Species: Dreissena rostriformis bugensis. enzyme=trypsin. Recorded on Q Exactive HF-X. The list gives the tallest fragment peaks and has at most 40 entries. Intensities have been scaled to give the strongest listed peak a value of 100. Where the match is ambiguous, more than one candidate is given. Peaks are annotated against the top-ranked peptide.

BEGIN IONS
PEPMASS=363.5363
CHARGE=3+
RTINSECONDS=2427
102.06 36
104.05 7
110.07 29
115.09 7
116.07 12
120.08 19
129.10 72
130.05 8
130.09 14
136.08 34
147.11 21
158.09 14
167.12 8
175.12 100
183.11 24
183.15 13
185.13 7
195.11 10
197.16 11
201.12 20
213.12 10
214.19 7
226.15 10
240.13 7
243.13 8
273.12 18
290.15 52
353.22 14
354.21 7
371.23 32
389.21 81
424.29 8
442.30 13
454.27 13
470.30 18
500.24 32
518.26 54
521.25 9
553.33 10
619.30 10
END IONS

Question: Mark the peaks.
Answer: immonium E (102.06), y1-17 (158.09), y1 (175.12), VT-18 internal (183.11), y3^2 (195.11), VT internal (201.12), a2 (214.19), IE internal (243.13), y2-17 (273.12), y2 (290.15), b3-18 (353.22), b3-17 (354.21), b3 (371.23), y3 (389.21), a4 (442.30), b4 (470.30), y4-18 (500.24), y4 (518.26), b5-18 (553.33), y5 (619.30)

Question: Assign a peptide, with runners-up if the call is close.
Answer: KIEVTEVDR (near certain)

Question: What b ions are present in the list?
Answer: b3 and b4.

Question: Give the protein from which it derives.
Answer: Phosphatidylinositol-3,4,5-trisphosphate 3-phosphatase (DPMN_187074, A0A9D4IA44, Dreissena polymorpha), residues 962 to 970.

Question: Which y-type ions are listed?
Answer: y1, y2, y3, y4 and y5.

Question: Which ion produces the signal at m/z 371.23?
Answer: The annotation at m/z 371.23 is b3, which stands for the first 3 residues (KIE), charge 1+.